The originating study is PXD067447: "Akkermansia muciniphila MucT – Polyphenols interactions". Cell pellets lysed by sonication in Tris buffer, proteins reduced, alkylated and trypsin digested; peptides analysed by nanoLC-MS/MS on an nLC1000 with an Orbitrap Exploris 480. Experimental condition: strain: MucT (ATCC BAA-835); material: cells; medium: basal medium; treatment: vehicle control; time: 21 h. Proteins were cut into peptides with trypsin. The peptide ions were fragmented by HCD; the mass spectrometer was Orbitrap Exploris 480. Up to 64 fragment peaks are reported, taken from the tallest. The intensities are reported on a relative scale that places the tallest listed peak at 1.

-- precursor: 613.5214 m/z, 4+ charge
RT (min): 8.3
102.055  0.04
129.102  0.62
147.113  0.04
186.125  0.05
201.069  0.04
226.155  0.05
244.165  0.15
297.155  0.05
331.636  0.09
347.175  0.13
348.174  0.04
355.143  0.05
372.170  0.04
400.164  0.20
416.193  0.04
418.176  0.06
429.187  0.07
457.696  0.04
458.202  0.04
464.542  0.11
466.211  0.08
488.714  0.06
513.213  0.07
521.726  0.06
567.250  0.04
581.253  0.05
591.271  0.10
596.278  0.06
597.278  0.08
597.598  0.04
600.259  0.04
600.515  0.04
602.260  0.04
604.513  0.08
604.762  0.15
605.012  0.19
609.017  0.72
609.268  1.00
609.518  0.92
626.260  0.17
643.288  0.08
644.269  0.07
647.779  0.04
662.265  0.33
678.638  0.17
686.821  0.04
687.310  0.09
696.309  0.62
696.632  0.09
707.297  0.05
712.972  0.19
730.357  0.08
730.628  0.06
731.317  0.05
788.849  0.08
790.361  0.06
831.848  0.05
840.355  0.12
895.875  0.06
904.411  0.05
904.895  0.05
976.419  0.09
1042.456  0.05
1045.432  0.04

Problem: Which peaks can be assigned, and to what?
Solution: y1 at 147.113, y2 at 244.165, y3 at 347.175, y6 at 662.265, y6^2+ at 331.636, y7 at 790.361, y9 at 976.419, y9^2+ at 488.714, y11^2+ at 596.278, y12^2+ at 647.779, y13^2+ at 696.309, y13^3+ at 464.542, y15^2+ at 788.849, y16^2+ at 840.355, y19^3+ at 678.638, y20^3+ at 712.972, b4 at 418.176, b6 at 644.269, b17^3+ at 597.278, y1-H2O at 129.102, y2-H2O at 226.155, y13-H2O^2+ at 687.310, y16-NH3^2+ at 831.848, b3-H2O at 297.155, b4-H2O at 400.164, b6-H2O at 626.260, b8-H2O^2+ at 429.187, b9-H2O^2+ at 457.696, b10-H2O^2+ at 521.726, a1 at 102.055, prec-H2O^4+ at 609.017, prec-NH3^4+ at 609.268, int(GK) at 186.125, int(CP) at 201.069, int(PCSK) at 416.193, int(PCSKGE) at 602.260, int(PEKCGQ) at 643.288, b9-H2O^2+ isotope at 458.202, prec-NH3^4+ isotope at 609.518

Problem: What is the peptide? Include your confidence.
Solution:
#1 EGKCPEKCGQPCSKGEKPCDCPK (almost certain)

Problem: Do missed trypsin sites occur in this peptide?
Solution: After K3, K7 and K14; 3 in total.

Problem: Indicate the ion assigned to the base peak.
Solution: The ion prec-NH3^4+ gives the peak at m/z 609.268; it corresponds to the whole peptide after loss of ammonia.